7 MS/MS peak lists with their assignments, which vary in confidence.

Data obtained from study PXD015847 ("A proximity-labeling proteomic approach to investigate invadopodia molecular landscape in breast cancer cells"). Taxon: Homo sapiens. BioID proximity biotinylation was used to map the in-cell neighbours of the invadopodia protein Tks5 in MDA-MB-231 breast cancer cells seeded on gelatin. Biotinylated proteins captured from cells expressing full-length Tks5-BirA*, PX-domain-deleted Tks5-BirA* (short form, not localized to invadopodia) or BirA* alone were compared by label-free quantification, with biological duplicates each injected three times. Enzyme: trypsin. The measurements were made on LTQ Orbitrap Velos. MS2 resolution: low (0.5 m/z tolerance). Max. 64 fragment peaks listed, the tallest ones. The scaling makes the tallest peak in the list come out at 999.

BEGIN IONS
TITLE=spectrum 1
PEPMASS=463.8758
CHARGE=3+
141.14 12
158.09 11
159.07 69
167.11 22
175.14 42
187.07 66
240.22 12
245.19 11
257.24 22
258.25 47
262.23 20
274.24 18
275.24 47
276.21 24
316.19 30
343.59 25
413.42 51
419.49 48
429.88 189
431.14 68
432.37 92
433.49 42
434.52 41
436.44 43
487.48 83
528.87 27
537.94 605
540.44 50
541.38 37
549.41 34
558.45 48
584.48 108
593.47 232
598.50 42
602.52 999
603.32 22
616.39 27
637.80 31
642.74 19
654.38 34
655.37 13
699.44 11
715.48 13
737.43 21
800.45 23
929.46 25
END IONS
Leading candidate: DAETDGPEKGDQK (secure)
Formula: C55H88N16O26; Calculated mass: 1388.6056 Da; Neutral mass: 1388.606 Da
Peak identities: 602.52 [y11(2+)] | 537.94 [y10(2+)] | 593.47 [y11-18(2+)] | 429.88 [y8(2+)] | 487.48 [y9(2+)] | 159.07 [a2] | 187.07 [b2] | 275.24 [y2] | 637.80 [y12(2+)] | 316.19 [b3] | 257.24 [y2-18]

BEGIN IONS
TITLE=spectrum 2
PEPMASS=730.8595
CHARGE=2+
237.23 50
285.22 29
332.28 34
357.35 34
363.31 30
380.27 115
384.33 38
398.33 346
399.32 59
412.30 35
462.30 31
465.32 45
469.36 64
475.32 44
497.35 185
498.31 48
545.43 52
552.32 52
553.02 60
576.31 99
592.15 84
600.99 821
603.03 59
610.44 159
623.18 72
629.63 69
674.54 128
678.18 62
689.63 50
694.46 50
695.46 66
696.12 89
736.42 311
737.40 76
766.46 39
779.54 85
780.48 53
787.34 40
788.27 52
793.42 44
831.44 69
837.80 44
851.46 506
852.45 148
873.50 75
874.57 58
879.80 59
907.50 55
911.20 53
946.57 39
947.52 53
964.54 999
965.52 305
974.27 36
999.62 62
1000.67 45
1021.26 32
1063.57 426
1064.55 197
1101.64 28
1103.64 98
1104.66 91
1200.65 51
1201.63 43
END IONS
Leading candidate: LFHVLDC[Carbamidomethyl]TWNR (secure)
Formula: C66H97N19O17S; Calculated mass: 1459.7031 Da; Neutral mass: 1459.704 Da
Peak identities: 964.54 [y7] | 600.99 [y9(2+)] | 851.46 [y6] | 1063.57 [y8] | 398.33 [b3] | 736.42 [y5] | 965.52 [y7 isotope] | 1064.55 [y8 isotope] | 497.35 [b4] | 610.44 [b5] | 852.45 [y6 isotope] | 674.54 [y10(2+)] | 380.27 [b3-18] | 576.31 [y4] | 592.15 [y9-18(2+)] | 737.40 [y5 isotope] | 469.36 [a4] | 399.32 [b3 isotope] | 947.52 [y7-17] | 1200.65 [y9] | 498.31 [b4 isotope] | 475.32 [y3] | 1201.63 [y9 isotope] | 946.57 [y7-18]

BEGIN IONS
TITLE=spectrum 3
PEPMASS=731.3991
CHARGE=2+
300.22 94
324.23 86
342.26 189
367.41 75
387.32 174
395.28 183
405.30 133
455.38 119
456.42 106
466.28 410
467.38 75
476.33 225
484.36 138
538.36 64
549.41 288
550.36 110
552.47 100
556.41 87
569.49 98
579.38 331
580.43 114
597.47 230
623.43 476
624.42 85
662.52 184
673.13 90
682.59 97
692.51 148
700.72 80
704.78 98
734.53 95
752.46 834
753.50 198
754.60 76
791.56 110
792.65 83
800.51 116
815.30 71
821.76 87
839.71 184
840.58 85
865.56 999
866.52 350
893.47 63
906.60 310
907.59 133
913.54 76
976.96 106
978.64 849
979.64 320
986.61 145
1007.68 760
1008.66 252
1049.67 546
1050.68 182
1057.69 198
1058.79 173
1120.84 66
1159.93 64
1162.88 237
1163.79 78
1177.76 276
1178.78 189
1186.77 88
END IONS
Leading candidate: EGLLALLEFAEEK (probable)
Formula: C67H108N14O22; Calculated mass: 1460.7763 Da; Neutral mass: 1460.784 Da
Peak identities: 865.56 [y7] | 978.64 [y8] | 752.46 [y6] | 1049.67 [y9] | 623.43 [y5] | 866.52 [y7 isotope] | 579.38 [b6-18] | 979.64 [y8 isotope] | 1162.88 [y10] | 597.47 [b6] | 476.33 [y4] | 1057.69 [b10] | 753.50 [y6 isotope] | 839.71 [b8] | 395.28 [b4-18] | 1050.68 [y9 isotope] | 387.32 [y3-18] | 692.51 [b7-18] | 986.61 [b9] | 484.36 [b5] | 405.30 [y3] | 580.43 [b6-18 isotope] | 569.49 [a6] | 682.59 [a7] | 300.22 [b3] | 1186.77 [b11] | 624.42 [y5 isotope] | 840.58 [b8 isotope] | 1163.79 [y10 isotope]

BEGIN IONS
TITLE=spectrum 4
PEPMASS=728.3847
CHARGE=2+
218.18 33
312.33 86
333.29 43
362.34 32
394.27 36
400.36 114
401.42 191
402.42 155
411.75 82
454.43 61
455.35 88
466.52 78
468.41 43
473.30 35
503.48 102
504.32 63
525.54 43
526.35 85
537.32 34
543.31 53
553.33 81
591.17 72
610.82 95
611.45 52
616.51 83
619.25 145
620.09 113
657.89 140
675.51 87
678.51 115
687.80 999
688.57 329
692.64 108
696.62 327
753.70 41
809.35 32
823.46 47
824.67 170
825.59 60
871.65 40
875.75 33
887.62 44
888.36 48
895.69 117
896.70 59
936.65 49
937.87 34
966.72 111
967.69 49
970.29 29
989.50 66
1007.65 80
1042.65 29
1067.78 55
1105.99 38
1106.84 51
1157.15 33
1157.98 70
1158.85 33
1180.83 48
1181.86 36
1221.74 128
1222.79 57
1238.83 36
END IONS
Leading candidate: QM[Oxidation]LTAAHALAVDAK (secure)
Formula: C62H106N18O20S; Calculated mass: 1454.7551 Da; Neutral mass: 1454.755 Da
Peak identities: 687.80 [y7] | 824.67 [y8] | 1221.74 [b12-17] | 895.69 [y9] | 966.72 [y10] | 503.48 [y5] | 616.51 [y6] | 1007.65 [b10-17] | 591.17 [y12(2+)] | 825.59 [y8 isotope] | 896.70 [y9 isotope] | 1222.79 [b12-17 isotope] | 1067.78 [y11] | 1106.84 [b11-17] | 967.69 [y10 isotope] | 936.65 [b9-17] | 1180.83 [y12] | 823.46 [b8-17] | 333.29 [y3] | 1181.86 [y12 isotope] | 1238.83 [b12] | 473.30 [b4-17] | 218.18 [y2]

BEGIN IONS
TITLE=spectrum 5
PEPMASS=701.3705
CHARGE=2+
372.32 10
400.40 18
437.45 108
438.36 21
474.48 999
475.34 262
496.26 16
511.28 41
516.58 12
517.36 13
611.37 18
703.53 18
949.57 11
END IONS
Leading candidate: unassigned
Neutral mass: 1400.726 Da

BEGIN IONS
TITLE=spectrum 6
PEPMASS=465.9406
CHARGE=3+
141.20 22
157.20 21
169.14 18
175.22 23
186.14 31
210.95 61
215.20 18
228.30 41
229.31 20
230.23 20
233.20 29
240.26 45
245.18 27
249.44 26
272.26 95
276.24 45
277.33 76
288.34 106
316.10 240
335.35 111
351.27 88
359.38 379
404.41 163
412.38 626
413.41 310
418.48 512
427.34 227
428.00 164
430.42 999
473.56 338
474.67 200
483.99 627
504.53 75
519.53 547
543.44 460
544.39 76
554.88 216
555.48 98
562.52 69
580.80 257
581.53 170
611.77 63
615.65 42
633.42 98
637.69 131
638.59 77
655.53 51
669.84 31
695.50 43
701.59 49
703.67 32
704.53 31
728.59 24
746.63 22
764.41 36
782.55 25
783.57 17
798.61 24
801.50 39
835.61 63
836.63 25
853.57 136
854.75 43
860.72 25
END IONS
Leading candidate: RPVNLDSALAALR (secure)
Formula: C60H106N20O18; Calculated mass: 1394.7994 Da; Neutral mass: 1394.800 Da
Peak identities: 430.42 [y4] | 483.99 [b9(2+)] | 412.38 [y4-18] | 519.53 [b10(2+)] | 418.48 [b8-18(2+)] | 543.44 [y5] | 359.38 [y3] | 427.34 [b8(2+)] | 554.88 [b11(2+)] | 853.57 [b8] | 335.35 [b3-18] | 288.34 [y2] | 272.26 [y5(2+)] | 351.27 [y7(2+)] | 544.39 [y5 isotope] | 562.52 [b5-18] | 835.61 [b8-18] | 701.59 [y7] | 854.75 [b8 isotope] | 695.50 [b6] | 836.63 [b8-18 isotope] | 782.55 [b7] | 798.61 [y8-18] | 175.22 [y1] | 157.20 [y1-18]

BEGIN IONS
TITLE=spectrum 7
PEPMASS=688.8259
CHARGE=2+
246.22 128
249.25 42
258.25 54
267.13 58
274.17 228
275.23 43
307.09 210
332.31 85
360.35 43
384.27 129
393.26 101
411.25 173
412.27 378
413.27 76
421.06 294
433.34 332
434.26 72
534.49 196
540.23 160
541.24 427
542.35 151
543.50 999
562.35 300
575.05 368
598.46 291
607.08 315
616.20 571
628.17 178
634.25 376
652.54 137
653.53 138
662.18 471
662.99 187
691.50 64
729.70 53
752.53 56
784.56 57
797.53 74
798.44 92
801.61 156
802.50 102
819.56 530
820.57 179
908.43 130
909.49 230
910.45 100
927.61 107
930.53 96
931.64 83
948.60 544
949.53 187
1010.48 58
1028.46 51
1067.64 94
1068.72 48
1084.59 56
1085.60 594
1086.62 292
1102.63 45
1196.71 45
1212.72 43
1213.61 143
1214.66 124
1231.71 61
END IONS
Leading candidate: QYHEEKETGQK (secure)
Formula: C58H89N17O22; Calculated mass: 1375.6368 Da; Neutral mass: 1375.637 Da
Peak identities: 543.50 [y9(2+)] | 1085.60 [y9] | 948.60 [y8] | 819.56 [y7] | 541.24 [b4-17] | 412.27 [b3-17] | 433.34 [y4] | 562.35 [y5] | 1086.62 [y9 isotope] | 274.17 [b2-18] | 534.49 [y9-18(2+)] | 949.53 [y8 isotope] | 820.57 [y7 isotope] | 411.25 [b3-18] | 540.23 [b4-18] | 542.35 [b4-17 isotope] | 1213.61 [b10-17] | 1214.66 [b10-17 isotope] | 930.53 [y8-18] | 1067.64 [y9-18] | 798.44 [b6-17] | 332.31 [y3] | 413.27 [b3-17 isotope] | 797.53 [b6-18] | 434.26 [y4 isotope] | 1231.71 [y10-17] | 1084.59 [b9-18] | 258.25 [y2-17] | 1028.46 [b8-17] | 1068.72 [y9-18 isotope] | 1102.63 [b9] | 1212.72 [b10-18]